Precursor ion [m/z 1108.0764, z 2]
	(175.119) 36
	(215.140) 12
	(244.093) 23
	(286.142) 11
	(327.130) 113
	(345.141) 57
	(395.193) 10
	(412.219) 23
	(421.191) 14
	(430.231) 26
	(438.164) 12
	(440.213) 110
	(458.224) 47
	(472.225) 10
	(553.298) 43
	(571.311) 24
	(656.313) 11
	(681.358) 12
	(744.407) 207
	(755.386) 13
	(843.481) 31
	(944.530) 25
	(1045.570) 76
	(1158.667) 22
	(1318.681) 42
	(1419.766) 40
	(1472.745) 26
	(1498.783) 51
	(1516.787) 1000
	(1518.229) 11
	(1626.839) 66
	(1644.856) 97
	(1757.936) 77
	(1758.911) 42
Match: GDATILQPTC(+57.02)ITTVPLIMDR (confidence 99%)
PTMs: carbamidomethylation on C10; Chemical formula: C95H163N25O31S2; Calculated monoisotopic mass: 2214.1388 Da; Precursor mass error: -0.3 ppm; Bond coverage: 13 of 19; Precursor neutral mass: 2214.138 Da
Ion assignments: y1 = 175.12 | int. TI = 215.14 | b3 = 244.09 | b4-H2O = 327.13 | b4 = 345.14 | y3 = 421.19 | a5 = 430.23 | b5-H2O = 440.21 | b5 = 458.22 | int. PTC(+57.02)I = 472.23 | b6-H2O = 553.30 | b6 = 571.31 | b7-H2O = 681.36 | y6 = 744.41 | y7 = 843.48 | y8 = 944.53 | y9 = 1045.57 | y10 = 1158.67 | y11 = 1318.68 | y13-H2O = 1498.78 | y13 = 1516.79 | y14-H2O = 1626.84 | y14 = 1644.86 | y15 = 1757.94

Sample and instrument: Organisms in this study: Spodoptera frugiperda and Trichoplusia ni. The sample: strain: High Five; material: cells; extract: tryptic peptides, high pH reversed-phase prefractionated; method: MaxQuant Andromeda peak list, HCD FTMS. The protease here was trypsin. Fragments with a clear isotope pattern were recalculated as singly charged ions.